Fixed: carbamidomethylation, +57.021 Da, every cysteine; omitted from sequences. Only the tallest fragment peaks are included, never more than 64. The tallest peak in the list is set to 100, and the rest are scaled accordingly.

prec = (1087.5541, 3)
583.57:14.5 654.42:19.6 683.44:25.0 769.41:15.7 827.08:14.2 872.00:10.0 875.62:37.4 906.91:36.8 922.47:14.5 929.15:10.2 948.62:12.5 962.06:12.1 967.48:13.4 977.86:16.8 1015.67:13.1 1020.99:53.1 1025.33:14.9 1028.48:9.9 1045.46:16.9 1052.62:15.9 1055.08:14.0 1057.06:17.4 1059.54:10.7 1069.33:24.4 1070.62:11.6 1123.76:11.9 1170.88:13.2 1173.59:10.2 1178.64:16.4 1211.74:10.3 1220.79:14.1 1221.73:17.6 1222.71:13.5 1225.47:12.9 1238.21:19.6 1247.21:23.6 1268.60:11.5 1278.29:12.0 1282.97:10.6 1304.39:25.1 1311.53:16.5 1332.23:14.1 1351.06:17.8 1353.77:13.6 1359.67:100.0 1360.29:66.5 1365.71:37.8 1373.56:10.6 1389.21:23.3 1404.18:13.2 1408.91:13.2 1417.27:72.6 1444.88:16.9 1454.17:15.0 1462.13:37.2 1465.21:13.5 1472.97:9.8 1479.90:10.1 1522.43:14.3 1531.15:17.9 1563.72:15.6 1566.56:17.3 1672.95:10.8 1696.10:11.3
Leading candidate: SINIDPEK[Label:13C(6)15N(2)]FAELVVMSNPSK[Label:13C(6)15N(2)]FEDAEDIAK[Label:13C(6)15N(2)] [0.99]
Modified residues: a heavy SILAC label on K8, a heavy SILAC label on K20 and a heavy SILAC label on K29; Formula: C125[13C]18H226N28[15N]6O49S; Theoretical neutral mass: 3259.6385 Da; Precursor mass error: +0.6 ppm; Intensity explained: 41%; From protein: Uncharacterized protein (NWMN_1196, A0A0H3KG60); Neutral mass: 3259.640 Da
Fragment assignments:
- 1359.67: y24²⁺
- 1417.27: y25²⁺
- 1020.99: y27³⁺
- 1365.71: y12 or b12
- 1462.13: b26²⁺
- 906.91: y24³⁺
- 1304.39: b23²⁺
- 683.44: b12²⁺ or y12²⁺
- 654.42: y6
- 1045.46: y9
- 1178.64: y21²⁺
- 1052.62: b9
- 769.41: y7 or b7
- 1404.18: b25²⁺
- 948.62: y17²⁺ or b17²⁺
- 1268.60: y11
- 1028.48: y9-NH3

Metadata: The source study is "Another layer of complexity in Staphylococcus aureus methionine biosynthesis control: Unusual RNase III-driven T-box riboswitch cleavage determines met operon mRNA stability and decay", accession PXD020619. Sample species: Staphylococcus aureus subsp. aureus str. Newman. The proteins were cleaved with trypsin. MS/MS fragmentation: CID. Fragments were measured at unit resolution, so match them within 0.5 m/z.